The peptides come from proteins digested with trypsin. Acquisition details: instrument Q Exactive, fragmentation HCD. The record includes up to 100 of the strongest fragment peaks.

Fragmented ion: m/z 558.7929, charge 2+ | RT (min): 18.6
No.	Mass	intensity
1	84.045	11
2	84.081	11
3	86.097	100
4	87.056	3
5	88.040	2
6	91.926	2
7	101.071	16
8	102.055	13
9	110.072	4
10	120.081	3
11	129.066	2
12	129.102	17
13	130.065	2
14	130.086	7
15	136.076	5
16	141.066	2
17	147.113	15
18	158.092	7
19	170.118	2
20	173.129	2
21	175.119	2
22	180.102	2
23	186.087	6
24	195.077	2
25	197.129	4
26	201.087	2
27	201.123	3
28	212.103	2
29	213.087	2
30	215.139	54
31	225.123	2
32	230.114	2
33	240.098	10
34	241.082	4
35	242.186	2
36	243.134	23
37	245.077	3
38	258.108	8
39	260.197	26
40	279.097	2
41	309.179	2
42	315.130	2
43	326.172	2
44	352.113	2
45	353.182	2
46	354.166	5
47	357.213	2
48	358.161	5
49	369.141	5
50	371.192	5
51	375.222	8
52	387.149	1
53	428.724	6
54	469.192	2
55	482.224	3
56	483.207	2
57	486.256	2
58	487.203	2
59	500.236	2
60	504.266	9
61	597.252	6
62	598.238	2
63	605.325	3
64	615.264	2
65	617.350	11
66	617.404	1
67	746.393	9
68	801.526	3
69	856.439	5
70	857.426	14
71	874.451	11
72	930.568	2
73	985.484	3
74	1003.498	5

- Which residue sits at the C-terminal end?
  Residue: lysine (K).

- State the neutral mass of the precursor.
  Neutral mass: 1115.571 Da; formula: (m/z − 1.00728) × 2.

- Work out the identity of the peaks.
  y1 147.113 | y2 260.197 | y3 375.222 | y4 504.266 | y5 617.350 | y5(2+) 309.179 | y6 746.393 | y7 874.451 | y8 1003.498 | b2 243.134 | b3 371.192 | b4 500.236 | y1-H2O 129.102 | y1-NH3 130.086 | y2-H2O 242.186 | y3-H2O 357.213 | y4-H2O 486.256 | y7-H2O 856.439 | y7-NH3 857.426 | y7-H2O(2+) 428.724 | y8-H2O 985.484 | b2-H2O 225.123 | b3-H2O 353.182 | b3-NH3 354.166 | b4-H2O 482.224 | b4-NH3 483.207 | a2 215.139 | int EQ-CO 230.114 | int EQ-H2O 240.098 | int EN[+0.9840] 245.077 | int EQ 258.108 | int LEN[+0.9840] 358.161 | int EQE-H2O 369.141 | int EQE 387.149 | int ELEN[+0.9840] 487.203 | imm. E-H2O 84.045 | imm. K-NH3 84.081 | imm. L/I 86.097 | imm. Q 101.071 | imm. E 102.055

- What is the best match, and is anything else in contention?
  LEQELEN[+0.9840]LK - almost certain, 99%

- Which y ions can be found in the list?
  y1, y2, y3, y4, y5, y6, y7 and y8.

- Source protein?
  Transcription elongation factor GreA (greA, A3DJG6, Acetivibrio thermocellus), residues 17 to 25.

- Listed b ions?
  b2, b3 and b4.